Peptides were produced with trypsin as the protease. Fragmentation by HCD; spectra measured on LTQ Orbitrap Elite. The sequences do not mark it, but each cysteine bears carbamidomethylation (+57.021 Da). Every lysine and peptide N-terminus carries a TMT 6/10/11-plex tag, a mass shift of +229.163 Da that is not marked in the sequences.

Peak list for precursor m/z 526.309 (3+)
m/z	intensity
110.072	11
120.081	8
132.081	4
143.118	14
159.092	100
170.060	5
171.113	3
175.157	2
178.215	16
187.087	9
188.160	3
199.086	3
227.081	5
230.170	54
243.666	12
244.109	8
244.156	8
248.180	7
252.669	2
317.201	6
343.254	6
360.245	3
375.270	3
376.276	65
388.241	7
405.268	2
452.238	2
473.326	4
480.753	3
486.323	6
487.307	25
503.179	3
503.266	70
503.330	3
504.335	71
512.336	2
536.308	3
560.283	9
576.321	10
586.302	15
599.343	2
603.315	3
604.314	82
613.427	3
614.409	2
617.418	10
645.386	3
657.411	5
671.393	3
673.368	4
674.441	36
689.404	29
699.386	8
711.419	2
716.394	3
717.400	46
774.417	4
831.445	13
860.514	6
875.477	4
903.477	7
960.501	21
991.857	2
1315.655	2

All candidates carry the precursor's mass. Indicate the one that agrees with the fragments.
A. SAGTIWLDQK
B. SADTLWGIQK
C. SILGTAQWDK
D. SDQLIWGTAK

Final answer: B, SADTLWGIQK. Matches (b and y ions) = 5 for A, 14 for B, 2 for C and 4 for D.

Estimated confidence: secure
What each peak is: 376.276 = y(1); 504.335 = y(2); 252.669 = y(2)^2+; 617.418 = y(3); 674.441 = y(4); 860.514 = y(5); 487.307 = y(6)^2+; 317.201 = b(1); 388.241 = b(2); 503.266 = b(3); 604.314 = b(4); 717.400 = b(5); 903.477 = b(6); 960.501 = b(7); 486.323 = y(2)-H2O; 244.156 = y(2)-NH3^2+; 657.411 = y(4)-NH3; 586.302 = b(4)-H2O; 699.386 = b(5)-H2O; 360.245 = a(2); 576.321 = a(4); 689.404 = a(5); 875.477 = a(6); 143.118 = int(GI-CO); 171.113 = int(GI); 244.109 = int(WG); 159.092 = W immonium; 230.170 = intact tag